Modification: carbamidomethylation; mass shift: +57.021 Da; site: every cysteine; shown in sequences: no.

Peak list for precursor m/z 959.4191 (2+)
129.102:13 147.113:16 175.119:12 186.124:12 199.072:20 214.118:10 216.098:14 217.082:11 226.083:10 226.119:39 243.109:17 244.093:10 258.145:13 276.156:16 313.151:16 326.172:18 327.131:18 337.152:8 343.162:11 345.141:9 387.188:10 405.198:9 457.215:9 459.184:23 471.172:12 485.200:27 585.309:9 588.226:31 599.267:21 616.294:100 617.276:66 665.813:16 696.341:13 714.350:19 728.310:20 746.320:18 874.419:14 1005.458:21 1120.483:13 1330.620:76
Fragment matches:
m/z 147.11: y1
m/z 276.16: y2
m/z 405.20: y3
m/z 617.28: y5
m/z 746.32: y6
m/z 874.42: y7
m/z 1005.46: y8
m/z 1120.48: y9
m/z 1330.62: y11
m/z 665.81: y11++
m/z 217.08: b2
m/z 345.14: b3
m/z 459.18: b4
m/z 588.23: b5
m/z 129.10: y1-H2O
m/z 258.15: y2-H2O
m/z 387.19: y3-H2O
m/z 599.27: y5-H2O
m/z 728.31: y6-H2O
m/z 199.07: b2-H2O
m/z 327.13: b3-H2O
m/z 216.10: int(NE-CO)
m/z 226.08: int(NE-H2O)
m/z 243.11: int(QN)
m/z 244.09: int(NE)
m/z 326.17: int(PLD)
m/z 457.22: int(PLDM)
m/z 471.17: int(EPDE)
m/z 585.31: int(PLDMK)
m/z 714.35: int(PLDMKE)
Leading candidate: DTQNEPLDMKEPDEEK
Conf.: 0.99
Other contenders: none close
Calculated mass: 1916.8310 Da | Error: -3.8 ppm | Intensity explained: 70% | Cleavages seen: 12 of 15 | From protein: Leucine-rich repeat flightless-interacting protein 1 (LRRFIP1, Q32MZ4) | Residues: 539-554 | Organism: Homo sapiens

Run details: The biological source of the sample is Homo sapiens. Conditions of this sample: clinical group: histologically normal; time: adult; material: monocytes; extract: basic reversed-phase peptide fractionation; method: basic reversed-phase fractionation, LTQ Orbitrap Elite; fraction: 05. Note that fragmentation was by HCD.